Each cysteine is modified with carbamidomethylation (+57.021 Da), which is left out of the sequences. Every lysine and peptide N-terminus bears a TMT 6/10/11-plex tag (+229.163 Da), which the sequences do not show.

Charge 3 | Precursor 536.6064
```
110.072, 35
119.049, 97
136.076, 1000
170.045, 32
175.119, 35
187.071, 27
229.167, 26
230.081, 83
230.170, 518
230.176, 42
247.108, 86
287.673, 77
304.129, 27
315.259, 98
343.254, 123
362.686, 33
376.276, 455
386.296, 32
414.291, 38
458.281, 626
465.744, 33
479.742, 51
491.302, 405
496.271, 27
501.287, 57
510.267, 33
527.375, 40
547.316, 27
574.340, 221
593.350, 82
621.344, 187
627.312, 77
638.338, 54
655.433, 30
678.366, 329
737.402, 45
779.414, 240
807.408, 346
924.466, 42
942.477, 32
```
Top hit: IDYGEYM[Oxidation]DK 0.99
Elemental formula: C66[13C]8H112N12[15N]2O23S
Calculated monoisotopic mass: 1606.7955 Da
Precursor mass error: +1.2 ppm
Explained intensity: 81%
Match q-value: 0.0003
Protein: Single-stranded DNA-binding protein, mitochondrial (SSBP1, Q04837)
Protein positions: 114-122
Species: Homo sapiens
Annotation:
376.28: y1 +K
491.30: y2 +D
638.34: y3 +M[Oxidation]
343.25: b1 +I
458.28: b2 +D
621.34: b3 +Y
678.37: b4 +G
807.41: b5 +E
574.34: y3-CH4SO
737.40: y4-CH4SO
315.26: a1
593.35: a3
779.41: a5
187.07: internal GE
136.08: imm Y
230.17: intact tag

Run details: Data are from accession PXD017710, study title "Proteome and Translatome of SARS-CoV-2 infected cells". The sample derives from Homo sapiens. Conditions of this sample: run type: fraction series; material: cells; fraction: 3. Enzyme: trypsin. Measured on Q Exactive HF (HCD).